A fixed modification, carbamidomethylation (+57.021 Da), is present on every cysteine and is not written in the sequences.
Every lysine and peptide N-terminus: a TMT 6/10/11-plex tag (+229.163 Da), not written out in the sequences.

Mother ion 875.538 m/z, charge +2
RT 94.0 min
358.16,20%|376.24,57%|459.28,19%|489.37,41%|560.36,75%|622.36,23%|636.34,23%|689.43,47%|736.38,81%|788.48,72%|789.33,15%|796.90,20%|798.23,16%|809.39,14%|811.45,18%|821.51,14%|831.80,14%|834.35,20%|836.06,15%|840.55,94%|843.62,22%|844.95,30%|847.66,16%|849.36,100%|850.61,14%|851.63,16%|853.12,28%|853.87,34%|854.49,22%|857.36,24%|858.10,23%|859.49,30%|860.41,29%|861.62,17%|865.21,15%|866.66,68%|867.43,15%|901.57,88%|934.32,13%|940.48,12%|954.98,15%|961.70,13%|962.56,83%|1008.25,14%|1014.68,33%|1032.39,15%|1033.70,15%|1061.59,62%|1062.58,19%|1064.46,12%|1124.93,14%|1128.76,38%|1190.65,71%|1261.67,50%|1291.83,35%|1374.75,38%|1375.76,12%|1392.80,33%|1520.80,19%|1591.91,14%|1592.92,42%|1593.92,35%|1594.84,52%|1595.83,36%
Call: unassigned

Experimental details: The sample was sourced from Homo sapiens. The sample: material: formalin-fixed paraffin-embedded tumour tissue; clinical group: soft tissue sarcoma; mixed: 10 sarcoma patient samples plus pooled reference; fraction: high-pH fraction 04. The protease used was trypsin. Run on Orbitrap Fusion Lumos, fragmented with CID. Fragment tolerance: 0.5 m/z.